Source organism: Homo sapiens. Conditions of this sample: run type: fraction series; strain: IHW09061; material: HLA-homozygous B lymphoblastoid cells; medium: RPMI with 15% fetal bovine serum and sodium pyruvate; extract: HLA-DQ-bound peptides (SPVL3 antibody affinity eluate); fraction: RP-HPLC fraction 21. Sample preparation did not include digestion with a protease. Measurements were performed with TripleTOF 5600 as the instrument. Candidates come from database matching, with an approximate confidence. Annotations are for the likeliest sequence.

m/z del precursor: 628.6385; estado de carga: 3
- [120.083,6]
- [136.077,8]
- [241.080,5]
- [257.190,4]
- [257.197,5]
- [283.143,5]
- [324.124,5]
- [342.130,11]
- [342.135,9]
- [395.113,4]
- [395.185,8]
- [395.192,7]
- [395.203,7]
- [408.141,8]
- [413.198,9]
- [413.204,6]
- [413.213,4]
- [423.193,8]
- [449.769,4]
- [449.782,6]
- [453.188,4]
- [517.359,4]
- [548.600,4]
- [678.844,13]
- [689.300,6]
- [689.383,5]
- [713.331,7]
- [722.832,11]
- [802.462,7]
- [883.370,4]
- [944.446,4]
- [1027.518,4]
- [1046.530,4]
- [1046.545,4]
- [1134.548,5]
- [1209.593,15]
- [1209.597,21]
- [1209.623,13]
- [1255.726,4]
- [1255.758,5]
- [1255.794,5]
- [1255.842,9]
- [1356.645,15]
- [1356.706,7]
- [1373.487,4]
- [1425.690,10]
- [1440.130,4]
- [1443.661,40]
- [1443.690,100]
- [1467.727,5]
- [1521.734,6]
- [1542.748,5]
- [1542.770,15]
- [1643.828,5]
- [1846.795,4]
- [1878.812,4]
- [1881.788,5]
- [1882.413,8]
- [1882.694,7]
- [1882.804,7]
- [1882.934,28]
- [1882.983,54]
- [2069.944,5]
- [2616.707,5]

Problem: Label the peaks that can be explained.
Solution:
689.383: y5
802.462: y6 +L
1046.530: y8 +ED
1209.593: y9 +Y
1356.645: y10 +F
678.844: y10++
1443.690: y11 +S
1542.748: y12 +V
1643.828: y13 +T
548.600: y13+++
241.080: b2 +[-17.0265]-QE
342.130: b3 +T
1425.690: y11-H2O
713.331: y11-H2O++
324.124: b3-H2O
423.193: b4-H2O
408.141: internal YED
120.083: imm. F
136.077: imm. Y

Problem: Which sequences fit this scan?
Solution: [-17.0265]-QETVSFYEDLKNHYK (almost certain)